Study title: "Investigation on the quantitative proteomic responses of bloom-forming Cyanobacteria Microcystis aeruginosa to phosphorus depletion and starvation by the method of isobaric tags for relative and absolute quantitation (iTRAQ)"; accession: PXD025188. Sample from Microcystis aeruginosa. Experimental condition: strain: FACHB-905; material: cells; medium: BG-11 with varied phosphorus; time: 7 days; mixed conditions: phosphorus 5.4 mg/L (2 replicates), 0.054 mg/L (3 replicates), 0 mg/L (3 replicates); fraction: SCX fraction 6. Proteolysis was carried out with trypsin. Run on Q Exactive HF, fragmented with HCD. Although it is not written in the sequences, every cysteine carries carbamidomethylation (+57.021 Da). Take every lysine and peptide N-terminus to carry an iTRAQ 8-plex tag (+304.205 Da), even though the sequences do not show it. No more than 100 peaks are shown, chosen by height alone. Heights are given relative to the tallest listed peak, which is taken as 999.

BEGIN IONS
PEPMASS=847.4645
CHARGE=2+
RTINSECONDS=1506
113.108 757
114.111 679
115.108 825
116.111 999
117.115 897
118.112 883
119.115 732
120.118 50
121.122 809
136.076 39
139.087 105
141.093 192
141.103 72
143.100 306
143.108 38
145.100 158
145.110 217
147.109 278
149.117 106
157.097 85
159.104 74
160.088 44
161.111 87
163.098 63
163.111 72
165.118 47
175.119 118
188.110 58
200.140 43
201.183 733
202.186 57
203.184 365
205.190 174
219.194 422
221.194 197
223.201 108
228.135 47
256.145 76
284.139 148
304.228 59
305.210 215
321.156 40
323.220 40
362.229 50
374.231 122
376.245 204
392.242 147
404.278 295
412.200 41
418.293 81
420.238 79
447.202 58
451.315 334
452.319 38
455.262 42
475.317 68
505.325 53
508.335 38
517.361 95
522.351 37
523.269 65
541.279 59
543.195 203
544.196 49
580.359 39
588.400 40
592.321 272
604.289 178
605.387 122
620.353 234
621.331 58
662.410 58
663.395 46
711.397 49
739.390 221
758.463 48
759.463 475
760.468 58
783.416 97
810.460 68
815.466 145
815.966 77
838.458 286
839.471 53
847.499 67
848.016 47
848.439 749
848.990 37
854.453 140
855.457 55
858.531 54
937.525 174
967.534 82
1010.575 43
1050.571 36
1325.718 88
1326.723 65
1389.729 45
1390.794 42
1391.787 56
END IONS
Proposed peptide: SIDYALM[Oxidation]EK
Estimated probability: 90%
Modifications: oxidation on M7 | Formula: C61[13C]14H124N16[15N]2O23S | Calculated mass: 1692.9218 Da | Matched intensity: 48% | Protein: mannose-1-phosphate guanylyltransferase (rfbM, B0JXB9) | Protein positions: 243-251 | Taxon: Microcystis aeruginosa | Precursor neutral mass: 1692.914 Da
Fragment matches: 451.32 -> y1, 580.36 -> y2, 392.24 -> b1, 505.33 -> b2, 620.35 -> b3, 783.42 -> b4, 854.45 -> b5, 967.53 -> b6, 663.40 -> y3-64, 1010.58 -> y6-64, 1050.57 -> b7-64, 815.47 -> precursor-64^2, 838.46 -> precursor-18^2, 136.08 -> imm Y, 305.21 -> cleaved tag, 113.11 -> reporter, 114.11 -> reporter, 115.11 -> reporter, 116.11 -> reporter, 117.12 -> reporter, 118.11 -> reporter, 119.12 -> reporter, 120.12 -> reporter, 121.12 -> reporter, 452.32 -> y1 isotope, 815.97 -> precursor-64^2 isotope, 855.46 -> b5 isotope